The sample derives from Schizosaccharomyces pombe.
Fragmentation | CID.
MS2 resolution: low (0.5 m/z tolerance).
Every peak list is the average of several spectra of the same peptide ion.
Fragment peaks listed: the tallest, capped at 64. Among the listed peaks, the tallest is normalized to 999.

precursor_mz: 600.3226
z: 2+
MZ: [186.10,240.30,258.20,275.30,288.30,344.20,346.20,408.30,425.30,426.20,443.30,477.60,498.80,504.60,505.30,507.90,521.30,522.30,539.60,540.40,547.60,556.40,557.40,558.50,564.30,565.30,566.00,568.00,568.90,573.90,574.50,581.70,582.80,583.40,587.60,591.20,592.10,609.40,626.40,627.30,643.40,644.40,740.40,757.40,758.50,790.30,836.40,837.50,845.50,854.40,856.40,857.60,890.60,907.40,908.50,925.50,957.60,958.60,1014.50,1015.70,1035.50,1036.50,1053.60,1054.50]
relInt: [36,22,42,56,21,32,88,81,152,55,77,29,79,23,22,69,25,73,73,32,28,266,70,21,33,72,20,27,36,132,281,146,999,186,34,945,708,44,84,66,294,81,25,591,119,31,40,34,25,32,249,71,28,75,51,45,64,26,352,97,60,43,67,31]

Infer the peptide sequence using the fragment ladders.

Precursor m/z = 600.3226, charge = 2+, neutral mass = 1198.631 Da.

y series (read from the C-terminus; start 19.018, water plus a proton):
y2 275.30: +256.28 = a mass that would fit K/Q + K/Q
y3 346.20: +70.90 = A
y5 556.40: +210.20 = possibly L/I + P
y6 643.40: +87.00 = S
y7 757.40: +114.00 = N
y8 856.40: +99.00 = V
y9 957.60: +101.20 = T
y10 1014.50: +56.90 = G
The last y ion falls 185.14 short of MH+, which corresponds to possibly A + N, or G + K/Q

The b-ion series, read from the N-terminus, with a start of 1.007 (one proton):
b2 186.10: +185.09 = possibly A + N, or G + K/Q
b4 344.20: +158.10 = possibly A + S, or G + T
b5 443.30: +99.10 = V
b? 854.40: +411.10 = residues left unassigned
b? 925.50: +71.10 = A
b? 1053.60: +128.10 = K/Q
Delta (MH+ - H2O - last b): 128.03 = K/Q

These singly charged ions give only part of the sequence: (185.09 Da)GTVNS(210.20 Da)A(K/Q)(K/Q).

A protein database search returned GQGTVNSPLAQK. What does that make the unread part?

The gap of 185.09 is GQ, calculated 185.080.
The gap of 210.20 is PL, calculated 210.137.
Its calculated mass is 1198.631 Da, and the precursor gives 1198.631.

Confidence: 99%
Assignments: {"275.30": "y2", "346.20": "y3", "556.40": "y5", "643.40": "y6", "757.40": "y7", "856.40": "y8", "957.60": "y9", "1014.50": "y10", "186.10": "b2", "344.20": "b4", "443.30": "b5", "854.40": "b9", "925.50": "b10", "1053.60": "b11", "258.20": "y2-NH3", "740.40": "y7-NH3", "425.30": "b5-H2O", "836.40": "b9-H2O", "907.40": "b10-H2O", "1035.50": "b11-H2O", "626.40": "y6-NH3 or b7-H2O", "591.20": "precursor-H2O 2+", "758.50": "y7 isotope", "857.60": "y8 isotope", "958.60": "y9 isotope", "1054.50": "b11 isotope"}